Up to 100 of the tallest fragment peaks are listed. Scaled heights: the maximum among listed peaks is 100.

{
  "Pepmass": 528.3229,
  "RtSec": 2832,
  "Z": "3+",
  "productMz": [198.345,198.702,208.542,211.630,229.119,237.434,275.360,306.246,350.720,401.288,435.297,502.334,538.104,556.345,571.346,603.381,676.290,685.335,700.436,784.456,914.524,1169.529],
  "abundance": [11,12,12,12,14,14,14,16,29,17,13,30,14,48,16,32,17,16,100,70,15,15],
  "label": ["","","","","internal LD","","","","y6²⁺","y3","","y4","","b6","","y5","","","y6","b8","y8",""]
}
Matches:
  KATAALLDVPTTLLR 99%
Theoretical neutral mass: 1581.9454 Da
Precursor mass error: +0.9 ppm
Bonds covered: 7 of 14
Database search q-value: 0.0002
Protein: magnesium chelatase (bchH-3, H2VFJ9)
Position in protein: 422-436
Protein's organism: Chlorobaculum tepidum
Stretches of unproven order: K1-L6, L13-R15

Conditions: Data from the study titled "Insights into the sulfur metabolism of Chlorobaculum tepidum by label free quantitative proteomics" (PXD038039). Species of origin: Chlorobaculum tepidum TLS. Sample details: material: extracellular sulfur globules; time: 20 hours post incubation. The peptides result from digestion with trypsin. Ions fragmented via HCD.